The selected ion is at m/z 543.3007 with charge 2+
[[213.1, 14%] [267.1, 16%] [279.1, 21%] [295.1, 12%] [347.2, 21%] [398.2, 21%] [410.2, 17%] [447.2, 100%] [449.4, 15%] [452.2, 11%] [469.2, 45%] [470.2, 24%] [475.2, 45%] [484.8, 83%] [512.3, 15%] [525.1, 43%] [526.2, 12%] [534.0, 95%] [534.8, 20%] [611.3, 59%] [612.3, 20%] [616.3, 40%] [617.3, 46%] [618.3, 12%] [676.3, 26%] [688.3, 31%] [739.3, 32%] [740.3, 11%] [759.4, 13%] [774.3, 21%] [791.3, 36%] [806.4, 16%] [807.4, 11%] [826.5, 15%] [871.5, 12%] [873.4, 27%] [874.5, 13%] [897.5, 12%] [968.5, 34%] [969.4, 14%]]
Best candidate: AAALAAAAGASAAV
ID confidence: secure
Other contenders: none
Formula: C46H80N14O16 | Theoretical neutral mass: 1084.5877 Da | Organism: Chlamydomonas reinhardtii
Peak labels: precursor-H2O(2+) (534.0), b_8 (611.3), y_8 (617.3), y_6 (475.2), b_6 (469.2), b_13 (968.5), b_10 (739.3), y_9 (688.3), y_4 (347.2), b_5 (398.2), b_8 M+1 (612.3), b_11 (826.5), a_7 (512.3), b_13 M+1 (969.4), y_10 (759.4), y_8 M+1 (618.3), b_12 (897.5), b_10 M+1 (740.3), b_6-NH3 (452.2)

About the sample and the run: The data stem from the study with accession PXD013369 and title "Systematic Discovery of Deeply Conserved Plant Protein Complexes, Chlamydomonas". The sample is from Chlamydomonas reinhardtii. Peptides were generated by digestion with trypsin. Fragment m/z values are accurate only to about 0.5.